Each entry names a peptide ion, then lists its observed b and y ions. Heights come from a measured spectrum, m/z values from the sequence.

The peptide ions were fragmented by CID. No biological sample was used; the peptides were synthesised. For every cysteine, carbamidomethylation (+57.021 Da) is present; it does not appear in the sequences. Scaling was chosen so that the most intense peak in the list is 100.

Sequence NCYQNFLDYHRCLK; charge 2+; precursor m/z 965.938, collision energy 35
275.081 2 b2+
420.228 5 y3+
438.144 9 b3+
566.203 7 b4+
576.329 15 y4+
626.319 2 y9++
678.277 5 b10++
680.246 5 b5+
683.340 1 y10++
713.388 22 y5+
747.370 7 y11++
756.328 4 b11++
827.314 17 b6+
828.901 13 y12++
836.343 21 b12++
876.451 100 y6+
892.885 27 b13++
908.917 2 y13++
940.398 7 b7+
991.478 18 y7+
1055.425 20 b8+
1104.562 18 y8+
1218.488 4 b9+
1251.630 9 y9+
1355.547 13 b10+
1365.673 14 y10+
1493.732 8 y11+
1511.648 7 b11+
1656.795 3 y12+

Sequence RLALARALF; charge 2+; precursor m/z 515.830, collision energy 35
166.086 15 y1+
253.658 9 y4++
270.192 4 b2+
279.170 11 y2+
341.230 100 b3+
345.719 2 y6++
350.207 4 y3+
376.748 40 b7++
433.290 60 b8++
437.779 4 y8++
454.314 19 b4+
506.309 23 y4+
525.351 26 b5+
577.346 11 y5+
681.452 2 b6+
690.430 19 y6+
761.467 53 y7+
874.551 57 y8+

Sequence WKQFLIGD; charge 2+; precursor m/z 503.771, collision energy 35
191.066 35 y2+
304.150 25 y3+
315.182 13 b2+
352.200 3 b5++
408.742 14 b6++
410.732 2 y7++
417.234 15 y4+
437.253 17 b7++
443.240 10 b3+
564.303 9 y5+
590.309 12 b4+
692.361 25 y6+
703.393 46 b5+
816.477 100 b6+
820.456 12 y7+
873.498 5 b7+

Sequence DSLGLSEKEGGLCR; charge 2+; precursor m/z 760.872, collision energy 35
316.150 1 b3+
335.150 3 y2+
373.172 9 b4+
410.211 2 y7++
448.234 2 y3+
474.732 1 y8++
486.256 4 b5+
505.255 6 y4+
518.248 8 y9++
562.277 44 y5+
573.288 2 b6+
574.790 7 y10++
603.301 35 y11++
659.843 29 y12++
673.816 4 b13++
691.319 41 y6+
702.330 4 b7+
703.359 100 y13++
819.414 39 y7+
830.425 2 b8+
948.457 24 y8+
959.468 14 b9+
1016.490 2 b10+
1035.489 66 y9+
1148.573 7 y10+
1186.595 1 b12+
1205.594 16 y11+
1346.626 2 b13+

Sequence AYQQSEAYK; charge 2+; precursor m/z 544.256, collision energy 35
235.108 26 b2+
310.176 13 y2+
363.166 19 b3+
381.213 17 y3+
427.206 100 y7++
491.225 13 b4+
508.738 23 y8++
510.256 14 y4+
578.257 6 b5+
597.288 46 y5+
707.299 10 b6+
725.346 76 y6+
778.337 9 b7+
853.405 81 y7+
941.400 20 b8+

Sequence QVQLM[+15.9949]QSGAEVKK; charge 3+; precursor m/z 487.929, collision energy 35
228.134 4 b2+
316.192 8 y6++
359.708 8 y7++
374.276 8 y3+
423.738 15 y8++
469.277 12 b4+
497.255 50 y9++
553.797 100 y10++
574.356 8 y5+
616.312 8 b5+
617.827 31 y11++
631.377 15 y6+
658.337 8 b12++
667.361 8 y12++
718.409 8 y7+

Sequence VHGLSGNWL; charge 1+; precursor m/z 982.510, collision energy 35
294.156 3 b3+
318.181 1 y2+
407.240 7 b4+
494.272 5 b5+
551.294 5 b6+
576.278 5 y5+
665.337 31 b7+
689.362 4 y6+
746.383 24 y7+
851.416 100 b8+
883.442 11 y8+

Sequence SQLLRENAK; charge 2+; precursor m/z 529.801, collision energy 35
216.098 56 b2+
218.150 12 y2+
329.182 25 b3+
332.193 17 y3+
365.714 5 y6++
421.230 7 b7++
422.256 34 y7++
442.266 8 b4+
456.749 14 b8++
461.235 12 y4+
486.285 19 y8++
598.367 17 b5+
617.337 31 y5+
727.410 34 b6+
730.421 54 y6+
841.453 37 b7+
843.505 71 y7+
912.490 100 b8+

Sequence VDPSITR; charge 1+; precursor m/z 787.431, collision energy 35
399.187 15 b4+
512.271 2 b5+
573.336 100 y5+
613.319 1 b6+
688.362 1 y6+

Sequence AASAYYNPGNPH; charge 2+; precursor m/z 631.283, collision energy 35
230.114 9 b3+
253.130 26 y2+
301.151 6 b4+
367.172 21 y3+
399.680 5 y7++
424.194 8 y4+
464.214 21 b5+
481.212 12 y8++
516.730 8 y9++
521.247 100 y5+
560.246 40 y10++
595.765 21 y11++
635.290 5 y6+
741.320 31 b7+
798.353 78 y7+
838.373 5 b8+
895.394 18 b9+
961.416 39 y8+
1009.437 36 b10+
1032.453 9 y9+
1106.490 11 b11+
1119.485 5 y10+

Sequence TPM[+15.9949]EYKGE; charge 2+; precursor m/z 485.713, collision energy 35
148.060 1 y1+
199.108 7 b2+
205.082 8 y2+
248.624 1 y4++
333.177 6 y3+
346.143 2 b3+
383.676 2 b6++
386.663 50 y6++
412.186 5 b7++
435.189 100 y7++
475.186 7 b4+
496.240 12 y4+
625.283 12 y5+
638.249 6 b5+
766.344 8 b6+
772.318 20 y6+
823.365 3 b7+
869.371 2 y7+

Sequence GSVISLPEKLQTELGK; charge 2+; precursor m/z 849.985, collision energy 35
317.218 4 y3+
357.213 1 b4+
444.245 2 b5+
446.261 1 y4+
512.805 1 b10++
547.309 5 y5+
557.329 3 b6+
571.824 9 y10++
628.366 5 y11++
671.882 7 y12++
675.367 3 y6+
728.424 14 y13++
748.422 2 b14++
776.933 1 b15++
777.959 3 y14++
783.425 1 b8+
788.451 7 y7+
916.546 6 y8+
1024.604 3 b10+
1045.589 2 y9+
1142.642 100 y10+
1152.662 5 b11+
1253.710 2 b12+
1255.726 10 y11+
1342.758 15 y12+
1382.753 5 b13+
1455.842 2 y13+
1495.837 5 b14+
1552.858 2 b15+